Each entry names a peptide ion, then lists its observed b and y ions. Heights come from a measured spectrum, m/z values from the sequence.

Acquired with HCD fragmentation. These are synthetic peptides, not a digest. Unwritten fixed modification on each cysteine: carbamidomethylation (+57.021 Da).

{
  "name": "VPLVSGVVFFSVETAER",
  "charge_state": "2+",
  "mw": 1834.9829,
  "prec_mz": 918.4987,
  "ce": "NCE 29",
  "masses": [175.119, 197.128, 310.213, 409.281, 476.246, 496.313, 553.334, 605.289, 652.403, 704.357, 751.471, 791.389, 868.965, 938.458, 1085.526, 1184.595, 1283.663, 1340.684, 1427.717, 1526.785, 1639.869],
  "heights": [12, 38, 100, 28, 14, 15, 27, 12, 31, 13, 14, 28, 20, 29, 61, 83, 13, 41, 99, 38, 21],
  "label": ["y1", "b2", "b3", "b4", "y4", "b5", "b6", "y5", "b7", "y6", "b8", "y7", "y16^2", "y8", "y9", "y10", "y11", "y12", "y13", "y14", "y15"]
}

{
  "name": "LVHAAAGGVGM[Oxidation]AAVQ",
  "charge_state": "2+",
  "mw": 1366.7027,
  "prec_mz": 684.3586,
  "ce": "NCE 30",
  "masses": [147.076, 246.145, 317.182, 350.219, 388.219, 417.235, 421.256, 490.753, 492.293, 526.271, 535.254, 561.790, 563.330, 592.276, 611.324, 620.352, 677.373, 776.441, 833.463, 980.498, 1051.535, 1122.572, 1221.641],
  "heights": [83, 61, 5, 8, 5, 18, 10, 100, 13, 75, 1, 26, 16, 2, 2, 7, 13, 25, 21, 11, 14, 37, 17],
  "label": ["y1", "y2", "y3", "b3", "y4", "b10^2", "b4", "b11^2", "b5", "b12^2", "y5", "b13^2", "b6", "y6", "b14^2", "b7", "b8", "b9", "b10", "b11", "b12", "b13", "b14"]
}

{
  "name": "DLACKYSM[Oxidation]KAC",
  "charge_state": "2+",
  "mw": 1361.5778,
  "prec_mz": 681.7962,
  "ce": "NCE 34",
  "masses": [179.048, 229.118, 250.086, 300.155, 378.181, 452.207, 460.186, 532.222, 567.741, 588.281, 592.776, 612.248, 624.283, 751.344, 775.311, 838.376, 903.406, 985.412, 1063.437, 1113.507, 1134.474],
  "heights": [63, 100, 37, 37, 26, 10, 9, 13, 14, 3, 12, 15, 5, 12, 17, 5, 11, 2, 6, 1, 6],
  "label": ["y1", "b2", "y2", "b3", "y3", "y7^2", "b4", "y8^2", "y9^2", "b5", "b10^2", "y5", "y10^2", "b6", "y6", "b7", "y7", "b8", "y8", "b9", "y9"]
}

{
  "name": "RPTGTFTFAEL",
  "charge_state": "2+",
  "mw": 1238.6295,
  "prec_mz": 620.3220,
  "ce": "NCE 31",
  "masses": [132.102, 254.161, 261.145, 332.182, 355.209, 381.201, 454.735, 479.250, 490.253, 513.278, 554.775, 660.346, 761.394, 908.462, 979.500, 1108.542],
  "heights": [27, 4, 14, 8, 1, 20, 26, 4, 34, 5, 8, 21, 70, 87, 100, 43],
  "label": ["y1", "b2", "y2", "y3", "b3", "b7^2", "b8^2", "y4", "b9^2", "b5", "b10^2", "b6", "b7", "b8", "b9", "b10"]
}

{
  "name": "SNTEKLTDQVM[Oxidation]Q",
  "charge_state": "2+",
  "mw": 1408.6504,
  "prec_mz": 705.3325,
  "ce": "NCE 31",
  "masses": [147.076, 202.082, 294.112, 303.130, 393.180, 432.173, 445.217, 509.246, 521.239, 558.780, 560.267, 632.298, 673.352, 737.313, 774.399, 850.398, 889.426, 978.492, 1017.485, 1107.535, 1116.553, 1208.583, 1263.589],
  "heights": [33, 22, 100, 6, 12, 6, 2, 12, 2, 4, 6, 2, 37, 2, 9, 3, 10, 5, 21, 2, 21, 5, 7],
  "label": ["y1", "b2", "y2", "b3", "y3", "b4", "b8^2", "b9^2", "y4", "b10^2", "b5", "b11^2", "b6", "y6", "b7", "y7", "b8", "y8", "b9", "y9", "b10", "y10", "b11"]
}

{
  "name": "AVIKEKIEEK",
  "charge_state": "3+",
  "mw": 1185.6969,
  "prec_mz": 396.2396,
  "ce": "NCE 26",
  "masses": [147.113, 171.113, 259.645, 276.155, 405.198, 452.261, 508.803, 518.282, 541.334, 558.337, 646.377, 669.429, 775.420, 903.515],
  "heights": [5, 13, 2, 7, 4, 32, 100, 6, 2, 19, 5, 2, 21, 7],
  "label": ["y1", "b2", "y4^2", "y2", "y3", "y7^2", "y8^2", "y4", "b5", "y9^2", "y5", "b6", "y6", "y7"]
}

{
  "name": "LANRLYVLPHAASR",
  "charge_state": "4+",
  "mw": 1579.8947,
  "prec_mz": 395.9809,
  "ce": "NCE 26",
  "masses": [175.119, 185.128, 271.146, 319.672, 333.188, 376.214, 404.225, 415.748, 425.748, 455.272, 466.265, 489.944, 507.280, 541.284, 568.357, 638.337, 731.420, 751.421, 830.488],
  "heights": [2, 3, 8, 34, 5, 4, 18, 1, 2, 2, 33, 100, 2, 9, 2, 23, 1, 2, 12],
  "label": ["y1", "b2", "y5^2", "y6^2", "y3", "y7^2", "y4", "b7^2", "y8^2", "b4", "y12^3", "y13^3", "y9^2", "y5", "b5", "y6", "b6", "y7", "b7"]
}

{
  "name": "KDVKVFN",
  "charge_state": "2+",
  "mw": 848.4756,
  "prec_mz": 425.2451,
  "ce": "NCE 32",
  "masses": [133.061, 244.129, 280.129, 343.198, 379.198, 471.293, 507.293, 570.361, 606.361, 717.429, 721.388],
  "heights": [100, 12, 35, 44, 5, 19, 25, 14, 30, 12, 49],
  "label": ["y1", "b2", "y2", "b3", "y3", "b4", "y4", "b5", "y5", "b6", "y6"]
}